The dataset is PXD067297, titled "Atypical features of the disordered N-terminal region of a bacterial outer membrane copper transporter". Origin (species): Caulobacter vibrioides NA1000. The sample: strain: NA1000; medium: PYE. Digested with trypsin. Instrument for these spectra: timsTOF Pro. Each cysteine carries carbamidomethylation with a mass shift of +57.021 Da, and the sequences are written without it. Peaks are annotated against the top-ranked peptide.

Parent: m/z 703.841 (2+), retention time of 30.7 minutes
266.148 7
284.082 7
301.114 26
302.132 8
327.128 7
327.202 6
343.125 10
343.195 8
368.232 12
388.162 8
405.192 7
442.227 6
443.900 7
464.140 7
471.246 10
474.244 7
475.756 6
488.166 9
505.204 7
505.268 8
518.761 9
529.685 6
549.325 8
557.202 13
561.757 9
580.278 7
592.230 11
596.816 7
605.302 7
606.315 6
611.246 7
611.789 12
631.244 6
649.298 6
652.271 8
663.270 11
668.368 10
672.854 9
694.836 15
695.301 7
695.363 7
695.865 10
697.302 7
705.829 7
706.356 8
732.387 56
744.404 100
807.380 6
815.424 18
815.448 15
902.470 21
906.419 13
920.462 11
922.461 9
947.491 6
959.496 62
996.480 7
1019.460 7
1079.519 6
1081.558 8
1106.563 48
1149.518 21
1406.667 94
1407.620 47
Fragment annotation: 301.114 = b3; 471.246 = y10-H2O^2+; 505.204 = b5; 592.230 = b6; 663.270 = b7; 694.836 = precursor-H2O^2+; 744.404 = y7; 815.448 = y8; 902.470 = y9; 959.496 = y10; 1106.563 = y11; 1406.667 = precursor
Candidate peptides:
* NDAFGSAGGDINIR (moderate, 80%)
Measured neutral mass: 1405.667 Da